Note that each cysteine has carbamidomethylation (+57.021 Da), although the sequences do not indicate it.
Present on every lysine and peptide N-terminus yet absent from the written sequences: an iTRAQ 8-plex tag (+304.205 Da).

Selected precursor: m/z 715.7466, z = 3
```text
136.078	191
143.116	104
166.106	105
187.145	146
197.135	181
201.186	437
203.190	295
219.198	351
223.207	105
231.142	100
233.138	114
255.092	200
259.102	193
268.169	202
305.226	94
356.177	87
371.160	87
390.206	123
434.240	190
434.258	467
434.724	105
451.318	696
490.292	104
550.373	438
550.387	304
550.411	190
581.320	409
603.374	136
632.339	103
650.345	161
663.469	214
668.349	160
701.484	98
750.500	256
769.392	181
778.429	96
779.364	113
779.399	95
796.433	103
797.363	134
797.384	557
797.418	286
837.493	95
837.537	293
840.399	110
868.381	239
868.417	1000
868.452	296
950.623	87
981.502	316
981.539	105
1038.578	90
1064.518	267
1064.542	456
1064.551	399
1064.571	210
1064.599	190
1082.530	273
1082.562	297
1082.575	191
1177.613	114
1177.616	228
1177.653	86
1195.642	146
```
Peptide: EFSEALTLLSSLVK
P(correct): 0.99
Theoretical neutral mass: 2144.2554 Da
Mass error: -17.4 ppm
Matched intensity: 37%
Backbone bonds with an ion: 13 of 13
Measured neutral mass: 2144.218 Da
Order not fixed by the main ion series: none
Ion assignments: b1 at 434.258; y1 at 451.318; y2 at 550.387; b2 at 581.320; b3-H2O at 650.345; y3 at 663.469; b3 at 668.349; y4 at 750.500; b4-H2O at 779.399; b4 at 797.384; y5 at 837.537; b5 at 868.452; y6 at 950.623; b6 at 981.502; b7-H2O at 1064.551; b7 at 1082.562; b8-H2O at 1177.653; b8 at 1195.642

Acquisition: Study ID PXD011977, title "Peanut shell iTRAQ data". Organism: Arachis hypogaea. Conditions of this sample: run type: fraction series; material: shell; extract: high-pH reversed-phase peptide fraction; itraq channels: mixed treatment conditions. The protease here was trypsin. The instrument used was TripleTOF 5600.